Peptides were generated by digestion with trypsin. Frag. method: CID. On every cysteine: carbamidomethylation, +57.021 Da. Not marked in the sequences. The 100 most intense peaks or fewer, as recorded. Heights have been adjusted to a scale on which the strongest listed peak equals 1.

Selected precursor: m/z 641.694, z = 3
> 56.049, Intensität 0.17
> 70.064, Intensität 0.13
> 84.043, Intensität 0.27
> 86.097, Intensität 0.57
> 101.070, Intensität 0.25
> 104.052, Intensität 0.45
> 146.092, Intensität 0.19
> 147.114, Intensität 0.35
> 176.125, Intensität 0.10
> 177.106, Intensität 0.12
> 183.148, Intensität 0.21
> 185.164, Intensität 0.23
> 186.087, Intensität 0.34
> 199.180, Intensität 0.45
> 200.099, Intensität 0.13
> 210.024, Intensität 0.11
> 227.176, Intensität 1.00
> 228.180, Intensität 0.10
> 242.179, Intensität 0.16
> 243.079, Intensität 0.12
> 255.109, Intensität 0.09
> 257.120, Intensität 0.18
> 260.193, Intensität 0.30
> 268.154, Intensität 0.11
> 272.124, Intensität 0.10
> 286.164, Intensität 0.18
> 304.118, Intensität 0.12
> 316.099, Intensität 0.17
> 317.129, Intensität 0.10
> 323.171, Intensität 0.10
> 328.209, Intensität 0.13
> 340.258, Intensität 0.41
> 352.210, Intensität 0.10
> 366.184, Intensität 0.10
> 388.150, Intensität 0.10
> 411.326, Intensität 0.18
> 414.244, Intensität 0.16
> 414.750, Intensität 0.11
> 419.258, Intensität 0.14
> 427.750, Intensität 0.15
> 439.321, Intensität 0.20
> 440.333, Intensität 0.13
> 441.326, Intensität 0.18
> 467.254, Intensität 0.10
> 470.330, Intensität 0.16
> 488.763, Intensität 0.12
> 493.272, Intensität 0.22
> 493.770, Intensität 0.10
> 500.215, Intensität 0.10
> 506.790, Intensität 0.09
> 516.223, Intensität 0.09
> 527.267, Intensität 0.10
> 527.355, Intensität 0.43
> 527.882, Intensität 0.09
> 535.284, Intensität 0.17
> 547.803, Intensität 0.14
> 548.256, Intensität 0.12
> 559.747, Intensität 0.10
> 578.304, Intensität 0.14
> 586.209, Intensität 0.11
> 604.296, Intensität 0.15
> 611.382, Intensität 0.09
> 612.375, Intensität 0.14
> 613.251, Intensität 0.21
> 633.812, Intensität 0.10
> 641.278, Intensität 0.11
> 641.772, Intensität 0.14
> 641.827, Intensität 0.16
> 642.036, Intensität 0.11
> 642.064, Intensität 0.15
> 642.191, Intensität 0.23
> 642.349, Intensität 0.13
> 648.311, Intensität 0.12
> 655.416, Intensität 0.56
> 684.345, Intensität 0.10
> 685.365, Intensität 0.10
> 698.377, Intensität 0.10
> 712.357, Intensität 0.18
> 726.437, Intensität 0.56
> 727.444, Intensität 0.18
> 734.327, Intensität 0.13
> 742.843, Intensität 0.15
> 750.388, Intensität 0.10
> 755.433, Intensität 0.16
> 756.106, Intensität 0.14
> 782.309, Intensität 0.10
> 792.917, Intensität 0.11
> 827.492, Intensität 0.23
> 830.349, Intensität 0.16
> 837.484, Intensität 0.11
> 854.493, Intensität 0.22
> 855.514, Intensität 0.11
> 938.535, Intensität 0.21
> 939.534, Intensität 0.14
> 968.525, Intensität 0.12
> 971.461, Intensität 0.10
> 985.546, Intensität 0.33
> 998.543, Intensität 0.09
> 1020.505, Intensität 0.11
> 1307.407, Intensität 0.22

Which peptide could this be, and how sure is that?
LLLVGDAAGQMQAQGPIIK
ID confidence: almost certain

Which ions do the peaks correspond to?
70.064 = imm(P), 84.043 = imm(Q-NH3), 86.097 = imm(L/I), 101.070 = imm(Q), 104.052 = imm(M), 147.114 = y1, 186.087 = GQ internal, 199.180 = a2, 227.176 = b2, 228.180 = b2 13C, 260.193 = y2, 272.124 = VGD internal, 317.129 = GQM internal, 328.209 = y6 2+, 340.258 = b3, 427.750 = y8 2+, 439.321 = b4, 470.330 = y4, 493.272 = y9 2+, 493.770 = y9 2+ 13C, 527.355 = y5, 611.382 = b6, 655.416 = y6, 726.437 = y7, 727.444 = y7 13C, 837.484 = y8-NH3, 854.493 = y8, 938.535 = b10, 939.534 = b10 13C, 968.525 = y9-NH3, 985.546 = y9

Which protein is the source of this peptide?
Flavin-dependent dehydrogenase (ydiS, I3R859), residues 307 to 325.